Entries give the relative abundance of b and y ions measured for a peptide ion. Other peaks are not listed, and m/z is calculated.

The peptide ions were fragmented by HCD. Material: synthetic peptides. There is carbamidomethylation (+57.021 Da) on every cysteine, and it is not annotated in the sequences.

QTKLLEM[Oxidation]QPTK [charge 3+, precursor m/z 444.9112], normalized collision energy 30
147.113	34	y1+
173.110	4	y3++
230.114	1	b2+
248.160	22	y2+
310.657	2	y5++
345.213	100	y3+
430.731	7	b7++
471.293	2	b4+
473.272	8	y4+
552.310	6	y9++
593.810	2	b10++
602.834	6	y10++
620.307	35	y5+
749.350	30	y6+
860.455	3	b7+
862.434	19	y7+
975.518	12	y8+

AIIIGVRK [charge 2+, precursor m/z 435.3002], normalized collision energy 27
147.113	2	y1+
185.128	83	b2+
230.156	1	y4++
286.698	9	y5++
298.213	47	b3+
303.214	2	y2+
343.240	100	y6++
362.247	1	b7++
399.782	13	y7++
402.282	5	y3+
411.297	2	b4+
459.304	85	y4+
468.318	1	b5+
567.386	1	b6+
572.388	72	y5+
685.472	61	y6+
723.488	1	b7+
798.556	1	y7+

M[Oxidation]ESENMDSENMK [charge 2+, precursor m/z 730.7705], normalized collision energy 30
147.113	11	y1+
277.085	87	b2+
278.153	12	y2+
364.117	30	b3+
392.196	40	y3+
521.239	9	y4+
608.271	44	y5+
723.298	69	y6+
738.243	8	b6+
854.338	45	y7+
968.381	81	y8+
1097.424	41	y9+
1184.456	100	y10+

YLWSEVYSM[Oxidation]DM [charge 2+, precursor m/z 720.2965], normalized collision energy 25
150.058	19	y1+
265.085	29	y2+
277.155	20	b2+
412.121	28	y3+
499.153	77	y4+
662.216	100	y5+
679.309	22	b5+
778.377	65	b6+
941.440	32	b7+

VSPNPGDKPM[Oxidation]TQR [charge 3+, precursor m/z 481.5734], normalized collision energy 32
175.119	3	y1+
187.108	8	b2+
324.660	3	y5++
388.708	4	y6++
398.203	7	b4+
446.221	2	y7++
446.730	1	b9++
474.732	10	y8++
523.258	100	y9++
580.280	15	y10++
628.806	10	y11++
648.313	16	y5+
672.322	3	y12++
776.408	2	y6+
891.435	1	y7+
948.457	2	y8+
1045.510	3	y9+

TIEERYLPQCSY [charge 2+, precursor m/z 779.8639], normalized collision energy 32
182.081	11	y1+
215.139	9	b2+
269.113	18	y2+
344.182	2	b3+
396.698	1	b6++
429.144	21	y3+
453.240	1	b7++
501.766	2	b8++
557.202	3	y4+
565.796	1	b9++
629.325	20	b5+
645.811	2	b10++
654.255	41	y5+
767.339	2	y6+
792.389	28	b6+
905.473	100	b7+
1002.525	2	b8+
1086.504	3	y8+
1130.584	27	b9+
1215.546	4	y9+
1290.615	5	b10+
1344.589	14	y10+
1377.647	1	b11+

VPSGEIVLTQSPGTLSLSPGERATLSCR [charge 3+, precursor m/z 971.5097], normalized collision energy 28
175.119	5	y1+
197.128	9	b2+
284.160	4	b3+
470.225	22	b5+
573.788	4	y10++
583.309	42	b6+
617.304	3	y11++
682.377	16	b7+
707.350	3	y6+
717.362	3	y13++
773.904	3	y14++
795.461	9	b8+
852.939	4	y16++
863.452	3	y7+
901.465	50	y17++
944.981	51	y18++
1009.010	31	y19++
1059.534	100	y20++
1116.076	89	y21++
1165.610	71	y22++
1222.152	24	y23++
1286.674	5	y24++
1315.184	7	y25++
1358.700	29	y26++
1407.227	4	y27++

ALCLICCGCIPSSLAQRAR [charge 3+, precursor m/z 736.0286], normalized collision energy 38
175.119	41	y1+
185.128	17	b2+
246.156	9	y2+
345.159	67	b3+
458.243	13	b4+
493.281	29	y9++
549.823	6	y10++
601.353	5	y5+
658.349	22	y12++
738.364	38	y13++
818.379	100	y14++
874.921	57	y15++
931.463	28	y16++
985.554	30	y9+
1011.479	25	y17++

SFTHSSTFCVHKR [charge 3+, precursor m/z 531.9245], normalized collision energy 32
175.119	49	y1+
220.640	24	y3++
235.108	47	b2+
270.174	10	y4++
303.214	20	y2+
336.155	14	b3+
350.190	14	y5++
423.724	22	y6++
440.273	65	y3+
517.764	18	y8++
539.341	45	y4+
560.246	11	b5+
561.280	100	y9++
629.809	90	y10++
680.333	91	y11++
699.372	54	y5+
748.326	12	b7+
846.440	28	y6+
947.488	10	y7+
1034.520	20	y8+
1121.552	35	y9+

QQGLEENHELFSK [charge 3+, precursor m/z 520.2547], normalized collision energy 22
147.113	1	y1+
234.145	5	y2+
257.124	6	b2+
380.703	2	y6++
437.725	10	y7++
494.297	2	y4+
502.246	22	y8++
566.767	66	y9++
623.309	11	y10++
651.820	100	y11++
715.849	5	y12++
760.399	3	y6+